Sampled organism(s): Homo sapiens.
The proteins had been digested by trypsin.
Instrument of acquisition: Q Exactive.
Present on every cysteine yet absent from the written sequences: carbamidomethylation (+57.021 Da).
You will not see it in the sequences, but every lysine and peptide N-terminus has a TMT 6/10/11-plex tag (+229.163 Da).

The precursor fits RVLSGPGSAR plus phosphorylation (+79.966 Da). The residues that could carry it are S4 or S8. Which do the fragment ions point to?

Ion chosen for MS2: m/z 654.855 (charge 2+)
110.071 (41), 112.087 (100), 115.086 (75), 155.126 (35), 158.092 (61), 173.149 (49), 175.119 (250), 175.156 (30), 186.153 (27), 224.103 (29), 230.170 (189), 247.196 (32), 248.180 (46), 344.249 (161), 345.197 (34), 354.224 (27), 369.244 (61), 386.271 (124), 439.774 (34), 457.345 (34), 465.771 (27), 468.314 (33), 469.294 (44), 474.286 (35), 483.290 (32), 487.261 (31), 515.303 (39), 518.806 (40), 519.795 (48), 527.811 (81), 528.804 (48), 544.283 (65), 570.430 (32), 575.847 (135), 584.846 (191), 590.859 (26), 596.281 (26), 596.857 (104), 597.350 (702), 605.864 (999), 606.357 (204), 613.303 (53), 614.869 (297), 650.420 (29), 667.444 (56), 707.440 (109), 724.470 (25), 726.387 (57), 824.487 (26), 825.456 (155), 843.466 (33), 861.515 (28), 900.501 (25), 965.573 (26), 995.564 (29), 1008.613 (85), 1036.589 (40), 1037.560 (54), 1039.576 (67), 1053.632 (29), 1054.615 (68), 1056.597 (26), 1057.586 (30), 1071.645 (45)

The site turns out to be S4: RVLS(+79.97)GPGSAR. Agreement with y5 at 487.261 and y6 at 544.283 is found for S4 but not for S8.

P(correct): 0.99
Peak labels:
imm R-NH3 112.087
y1-NH3 158.092
y1 175.119
tag ion 230.170
b1 386.271
b7-H3PO4(2+) 439.774
a2 457.345
b2-NH3 468.314
b8-H3PO4(2+) 483.290
y5 487.261
b9-H3PO4(2+) 518.806
y6 544.283
a3 570.430
precursor-H3PO4(2+) 605.864
y7-H3PO4 613.303
b4-H3PO4 667.444
b5-H3PO4 724.470
y8-H3PO4 726.387
y9-H3PO4 825.456
b8-H3PO4 965.573